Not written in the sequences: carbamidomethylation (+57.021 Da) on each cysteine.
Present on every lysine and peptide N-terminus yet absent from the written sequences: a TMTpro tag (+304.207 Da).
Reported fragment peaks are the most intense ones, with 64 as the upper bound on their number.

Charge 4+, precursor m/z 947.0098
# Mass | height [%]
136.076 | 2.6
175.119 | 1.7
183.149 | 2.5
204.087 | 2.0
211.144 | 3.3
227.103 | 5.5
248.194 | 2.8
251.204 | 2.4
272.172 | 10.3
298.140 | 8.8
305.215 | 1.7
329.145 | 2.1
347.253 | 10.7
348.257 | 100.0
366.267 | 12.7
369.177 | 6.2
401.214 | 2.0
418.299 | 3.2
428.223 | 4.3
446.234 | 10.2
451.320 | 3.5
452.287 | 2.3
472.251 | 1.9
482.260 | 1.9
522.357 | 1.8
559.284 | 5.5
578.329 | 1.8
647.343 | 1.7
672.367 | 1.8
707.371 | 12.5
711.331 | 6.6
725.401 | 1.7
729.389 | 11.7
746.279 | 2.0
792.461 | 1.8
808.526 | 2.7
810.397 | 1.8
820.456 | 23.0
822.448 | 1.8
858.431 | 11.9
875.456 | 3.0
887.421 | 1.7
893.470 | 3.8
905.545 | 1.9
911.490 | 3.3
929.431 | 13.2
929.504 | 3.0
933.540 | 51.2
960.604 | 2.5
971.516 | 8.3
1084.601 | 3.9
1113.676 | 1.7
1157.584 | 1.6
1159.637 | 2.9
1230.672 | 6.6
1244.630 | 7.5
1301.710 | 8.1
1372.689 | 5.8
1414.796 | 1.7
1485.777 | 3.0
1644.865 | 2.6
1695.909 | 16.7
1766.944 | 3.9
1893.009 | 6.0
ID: ICELLPEAAINDVYLAPLLQCLIEGLSAEPR (secure, 99%)
Chemical formula: C163[13C]7H279N39[15N]2O51S2
Calculated monoisotopic mass: 3784.0116 Da
Matched intensity: 56%
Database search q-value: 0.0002
Source protein: Importin subunit beta-1 (Kpnb1, P52296)
Organism: Rattus norvegicus
Neutral mass: 3784.010 Da
Fragment ions: immonium Y (136.08) | y1 (175.12) | internal-LP-28 (183.15) | internal-LP (211.14) | internal-PE (227.10) | y2 (272.17) | internal-PEA (298.14) | cleaved tag (305.22) | internal-NDV (329.15) | internal-PEAA (369.18) | y3 (401.21) | b1 (418.30) | internal-PLLQ (452.29) | y4 (472.25) | internal-PEAAI (482.26) | y5 (559.28) | b2 (578.33) | y6 (672.37) | b3 (707.37) | internal-PLLQCL (725.40) | y7 (729.39) | a4 (792.46) | b4 (820.46) | y8 (858.43) | y16-17^2 (875.46) | a5 (905.55) | b5 (933.54) | y9 (971.52) | y10 (1084.60) | b7 (1159.64) | b8 (1230.67) | y11 (1244.63) | b9 (1301.71) | y12 (1372.69) | b10 (1414.80) | y13 (1485.78) | y15 (1695.91) | y16 (1766.94) | precursor^2 (1893.01)

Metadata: Organism: Rattus norvegicus. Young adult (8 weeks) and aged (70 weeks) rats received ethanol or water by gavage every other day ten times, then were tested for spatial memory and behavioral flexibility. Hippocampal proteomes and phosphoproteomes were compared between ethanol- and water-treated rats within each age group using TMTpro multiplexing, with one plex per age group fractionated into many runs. Recorded for this sample: material: hippocampus; time: aged (70 weeks old at start); tmt mix: ethanol gavage and water gavage rats; fraction: 16. The proteins were cleaved with trypsin. The spectra were recorded on Q Exactive HF.